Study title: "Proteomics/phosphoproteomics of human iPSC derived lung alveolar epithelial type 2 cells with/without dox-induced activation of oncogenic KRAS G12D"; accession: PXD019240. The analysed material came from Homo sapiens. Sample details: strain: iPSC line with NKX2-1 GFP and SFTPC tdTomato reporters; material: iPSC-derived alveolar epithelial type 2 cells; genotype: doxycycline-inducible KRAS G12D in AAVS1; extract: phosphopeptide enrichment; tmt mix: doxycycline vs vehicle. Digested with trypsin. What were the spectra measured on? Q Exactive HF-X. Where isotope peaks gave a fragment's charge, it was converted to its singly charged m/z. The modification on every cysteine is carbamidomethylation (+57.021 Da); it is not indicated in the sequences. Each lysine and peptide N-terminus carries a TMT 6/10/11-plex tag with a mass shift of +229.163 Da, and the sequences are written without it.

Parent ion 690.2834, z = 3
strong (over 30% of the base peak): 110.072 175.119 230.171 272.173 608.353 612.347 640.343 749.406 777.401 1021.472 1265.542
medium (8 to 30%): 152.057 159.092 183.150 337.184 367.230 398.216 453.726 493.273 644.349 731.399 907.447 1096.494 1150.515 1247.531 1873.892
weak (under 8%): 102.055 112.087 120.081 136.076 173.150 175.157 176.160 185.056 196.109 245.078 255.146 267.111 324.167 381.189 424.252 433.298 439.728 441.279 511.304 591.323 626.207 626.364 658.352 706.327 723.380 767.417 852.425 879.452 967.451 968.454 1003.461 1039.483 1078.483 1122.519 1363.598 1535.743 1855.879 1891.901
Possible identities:
  HGS[Phospho]FHEDEDPIGS[Phospho]PR	99%
Monoisotopic mass: 2067.8292 Da | Precursor error: -0.4 ppm | Bond coverage: 5 of 14 | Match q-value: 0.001 | Protein: Msx2-interacting protein (SPEN, Q96T58) | Protein positions: 1266-1280 | Organism: Homo sapiens | Neutral mass: 2067.828 Da | Order not fixed by the main ion series: S3-D9, P10-S13
Fragment annotation:
E immonium: 102.055
H immonium: 110.072
R-NH3 immonium: 112.087
F immonium: 120.081
y1+: 175.119
whole tag: 230.171
internal-ED: 245.078
y2-NH3+: 255.146
internal-HE: 267.111
y2+: 272.173
b1+: 367.230
y4-H3PO4+: 398.216
b2+: 424.252
b6-H3PO4++: 453.726
b3-H3PO4+: 493.273
y5-H3PO4+: 511.304
y6-H3PO4+: 608.353
b4-H3PO4+: 640.343
y6+: 706.327
y7-H3PO4+: 723.380
b5-H3PO4+: 777.401
y8-H3PO4+: 852.425
y9-H3PO4+: 967.451
b7-H3PO4+: 1021.472
y10-H3PO4+: 1096.494
b8-H3PO4+: 1150.515
b9-H3PO4+: 1265.542